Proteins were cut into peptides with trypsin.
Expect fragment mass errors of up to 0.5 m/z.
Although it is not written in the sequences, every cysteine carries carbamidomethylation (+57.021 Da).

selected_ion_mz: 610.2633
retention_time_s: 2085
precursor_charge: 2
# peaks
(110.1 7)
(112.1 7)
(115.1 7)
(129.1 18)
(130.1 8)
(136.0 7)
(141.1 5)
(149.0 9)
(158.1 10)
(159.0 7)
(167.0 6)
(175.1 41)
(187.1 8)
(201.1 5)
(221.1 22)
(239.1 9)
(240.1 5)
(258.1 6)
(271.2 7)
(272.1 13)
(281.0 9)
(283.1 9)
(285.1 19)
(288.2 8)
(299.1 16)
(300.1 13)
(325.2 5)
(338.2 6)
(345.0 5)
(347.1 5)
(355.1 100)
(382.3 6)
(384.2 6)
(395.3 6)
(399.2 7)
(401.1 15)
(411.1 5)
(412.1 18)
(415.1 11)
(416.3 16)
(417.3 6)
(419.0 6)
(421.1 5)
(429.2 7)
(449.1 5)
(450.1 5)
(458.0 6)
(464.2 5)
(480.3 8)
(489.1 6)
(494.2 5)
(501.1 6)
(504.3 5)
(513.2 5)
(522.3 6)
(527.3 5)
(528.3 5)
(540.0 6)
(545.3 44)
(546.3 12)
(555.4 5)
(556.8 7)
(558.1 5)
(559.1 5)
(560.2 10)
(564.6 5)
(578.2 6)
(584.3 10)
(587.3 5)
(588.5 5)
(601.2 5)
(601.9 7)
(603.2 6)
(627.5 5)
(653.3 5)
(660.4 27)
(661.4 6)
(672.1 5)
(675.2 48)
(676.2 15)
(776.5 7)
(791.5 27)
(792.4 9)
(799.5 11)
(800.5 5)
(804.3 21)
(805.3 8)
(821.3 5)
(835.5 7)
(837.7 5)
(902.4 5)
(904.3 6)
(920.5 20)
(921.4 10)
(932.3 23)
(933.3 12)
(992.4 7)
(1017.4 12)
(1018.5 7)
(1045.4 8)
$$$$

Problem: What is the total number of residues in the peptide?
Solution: Residue count: 11.

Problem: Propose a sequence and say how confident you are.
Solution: QEGTEEQEGGR, probability 99%

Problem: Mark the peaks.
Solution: 158.1: y1-NH3, 175.1: y1, 258.1: b2, 271.2: y3-H2O, 272.1: y3-NH3, 399.2: b4-NH3, 416.3: b4, 417.3: b4 isotope, 527.3: b5-H2O, 545.3: b5, 675.2: y6, 676.2: y6 isotope, 804.3: y7, 805.3: y7 isotope, 1017.4: a10, 1045.4: b10

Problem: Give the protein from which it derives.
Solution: Tyrosine-protein phosphatase non-receptor type 21 (Ptpn21, Q62136), residues 684 to 694.

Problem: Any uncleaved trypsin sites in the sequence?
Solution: None present.